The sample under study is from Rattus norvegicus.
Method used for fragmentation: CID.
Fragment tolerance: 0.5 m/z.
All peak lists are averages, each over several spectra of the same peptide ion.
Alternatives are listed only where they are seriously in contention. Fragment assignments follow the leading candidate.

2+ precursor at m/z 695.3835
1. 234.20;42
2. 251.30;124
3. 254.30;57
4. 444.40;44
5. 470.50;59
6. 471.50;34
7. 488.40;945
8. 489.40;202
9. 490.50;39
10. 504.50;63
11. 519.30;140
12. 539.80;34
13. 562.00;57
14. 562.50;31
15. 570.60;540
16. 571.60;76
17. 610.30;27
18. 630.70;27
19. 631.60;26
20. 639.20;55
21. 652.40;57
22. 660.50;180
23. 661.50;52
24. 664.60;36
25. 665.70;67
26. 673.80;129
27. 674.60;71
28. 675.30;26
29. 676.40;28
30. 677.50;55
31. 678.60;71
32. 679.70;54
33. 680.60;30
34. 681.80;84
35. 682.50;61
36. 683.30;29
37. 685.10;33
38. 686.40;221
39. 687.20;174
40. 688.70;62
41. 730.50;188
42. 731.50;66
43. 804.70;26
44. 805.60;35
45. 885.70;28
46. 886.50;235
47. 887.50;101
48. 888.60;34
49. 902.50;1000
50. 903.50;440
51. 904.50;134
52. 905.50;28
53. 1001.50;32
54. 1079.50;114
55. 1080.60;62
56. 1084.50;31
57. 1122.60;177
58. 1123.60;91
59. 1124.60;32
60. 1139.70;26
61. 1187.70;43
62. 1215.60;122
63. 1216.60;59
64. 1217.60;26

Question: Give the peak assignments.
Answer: y4 at 488.40; y6 at 660.50; y8 at 886.50; y10 at 1139.70; y10++ at 570.60; b2 at 251.30; b4 at 504.50; b6 at 730.50; b8 at 902.50; b9 at 1001.50; b11 at 1215.60; y10-NH3 at 1122.60; a11 at 1187.70; prec-H2O++ at 686.40; y4 13C at 489.40; y6 13C at 661.50; b6 13C at 731.50; y8 13C at 887.50; b8 13C at 903.50; y10-NH3 13C at 1123.60; b11 13C at 1216.60

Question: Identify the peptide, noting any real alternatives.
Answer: LHPRPEGDVTLR, probability 0.99

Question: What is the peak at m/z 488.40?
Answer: The ion observed at m/z 488.40 is y4. It represents the last 4 residues (VTLR), charge 1+.